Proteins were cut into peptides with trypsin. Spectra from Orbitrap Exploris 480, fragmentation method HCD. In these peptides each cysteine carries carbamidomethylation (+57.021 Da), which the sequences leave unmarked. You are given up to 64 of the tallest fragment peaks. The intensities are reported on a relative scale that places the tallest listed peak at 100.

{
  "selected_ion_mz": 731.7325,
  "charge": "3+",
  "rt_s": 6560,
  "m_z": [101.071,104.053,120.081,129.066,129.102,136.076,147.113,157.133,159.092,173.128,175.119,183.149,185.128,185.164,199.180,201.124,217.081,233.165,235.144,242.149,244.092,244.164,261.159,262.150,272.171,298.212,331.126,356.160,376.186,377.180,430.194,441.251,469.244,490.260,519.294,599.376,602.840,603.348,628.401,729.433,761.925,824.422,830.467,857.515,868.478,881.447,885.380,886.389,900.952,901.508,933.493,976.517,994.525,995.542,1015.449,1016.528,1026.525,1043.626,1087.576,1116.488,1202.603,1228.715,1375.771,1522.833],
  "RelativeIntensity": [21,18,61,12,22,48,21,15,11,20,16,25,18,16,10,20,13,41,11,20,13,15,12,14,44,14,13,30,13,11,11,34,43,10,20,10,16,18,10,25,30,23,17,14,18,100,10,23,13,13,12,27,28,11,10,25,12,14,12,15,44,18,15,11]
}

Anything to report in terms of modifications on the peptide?
No.

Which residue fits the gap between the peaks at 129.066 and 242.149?
For a gap of 113.083, the match is leucine or isoleucine (L/I), with residue mass 113.084.

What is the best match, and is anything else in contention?
GAISENVFFNASVKPLPGFAK [firm]

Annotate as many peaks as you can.
y1 at 147.113; y5 at 519.294; y7 at 729.433; y8 at 857.515; y10 at 1043.626; y12 at 1228.715; y13 at 1375.771; y14 at 1522.833; y14++ at 761.925; y16++ at 868.478; y18++ at 976.517; b2 at 129.066; b3 at 242.149; y1-H2O at 129.102; y2-NH3 at 201.124; a2 at 101.071; internal SEN at 331.126; internal SENV at 430.194; F immonium at 120.081
Likely co-fragmented peptide: IFDADANLLLDSR [z=2] - y1 at 175.119; b2 at 261.159; y2 at 262.150; b3 at 376.186; y3 at 377.180; y4 at 490.260; y5 at 603.348; y7 at 830.467; y8 at 901.508; y10 at 1087.576; y11 at 1202.603